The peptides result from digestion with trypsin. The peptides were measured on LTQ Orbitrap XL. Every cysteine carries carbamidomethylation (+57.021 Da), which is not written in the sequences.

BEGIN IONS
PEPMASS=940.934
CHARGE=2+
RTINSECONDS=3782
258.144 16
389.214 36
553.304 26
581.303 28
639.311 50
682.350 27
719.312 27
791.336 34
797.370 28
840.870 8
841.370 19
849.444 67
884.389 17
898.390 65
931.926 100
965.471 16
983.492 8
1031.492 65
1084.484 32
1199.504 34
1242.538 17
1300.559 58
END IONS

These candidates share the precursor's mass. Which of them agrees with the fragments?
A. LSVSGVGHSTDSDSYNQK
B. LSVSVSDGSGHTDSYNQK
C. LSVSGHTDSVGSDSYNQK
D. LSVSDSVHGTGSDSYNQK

C, which is LSVSGHTDSVGSDSYNQK. b and y ions that find a matching peak: 8 for A, 6 for B, 16 for C and 9 for D.

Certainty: very strong, 99%
Explained peaks: 258.144: y2-NH3; 389.214: y3; 553.304: a6; 581.303: b6; 639.311: y5; 682.350: b7; 719.312: y13²⁺; 791.336: y15²⁺; 797.370: b8; 840.870: y16²⁺; 841.370: y7; 884.389: y17²⁺; 898.390: y8; 931.926: parent-H2O²⁺; 965.471: b10-H2O; 983.492: b10; 1084.484: y10; 1199.504: y11; 1242.538: b13; 1300.559: y12